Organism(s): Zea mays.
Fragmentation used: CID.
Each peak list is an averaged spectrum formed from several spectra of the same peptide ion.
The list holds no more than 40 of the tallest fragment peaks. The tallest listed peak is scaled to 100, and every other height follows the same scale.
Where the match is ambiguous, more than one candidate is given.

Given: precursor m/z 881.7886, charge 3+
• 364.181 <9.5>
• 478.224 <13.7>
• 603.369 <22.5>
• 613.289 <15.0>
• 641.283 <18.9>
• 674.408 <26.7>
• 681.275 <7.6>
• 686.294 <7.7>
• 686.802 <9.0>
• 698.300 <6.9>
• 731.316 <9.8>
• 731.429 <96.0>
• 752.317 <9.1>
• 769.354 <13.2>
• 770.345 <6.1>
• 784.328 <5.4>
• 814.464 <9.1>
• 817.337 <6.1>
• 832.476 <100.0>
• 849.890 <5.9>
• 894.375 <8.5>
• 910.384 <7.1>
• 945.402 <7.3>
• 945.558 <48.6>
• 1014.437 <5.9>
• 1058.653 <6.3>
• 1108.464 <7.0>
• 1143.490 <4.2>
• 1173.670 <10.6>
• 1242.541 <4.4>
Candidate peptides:
- SYLNYGAGTSEVEVDILTGATTILR	0.99
Modified residues: none | Calculated monoisotopic mass: 2642.3439 Da | Backbone bonds with an ion: 15 of 24 | Protein's organism: Zea mays | Residues whose order the peaks leave open: S1-L3, G8-S10, E13-V14, T21-R25
Assignments:
603.369 → y5
674.408 → y6
731.429 → y7
832.476 → y8
945.558 → y9
1058.653 → y10
1173.670 → y11
364.181 → b3
478.224 → b4
641.283 → b5
698.300 → b6
769.354 → b7
1014.437 → b10
1143.490 → b11
1242.541 → b12
814.464 → y8-H2O
681.275 → b6-NH3
752.317 → b7-NH3
910.384 → b9-NH3
613.289 → a5
770.345 → b7 isotope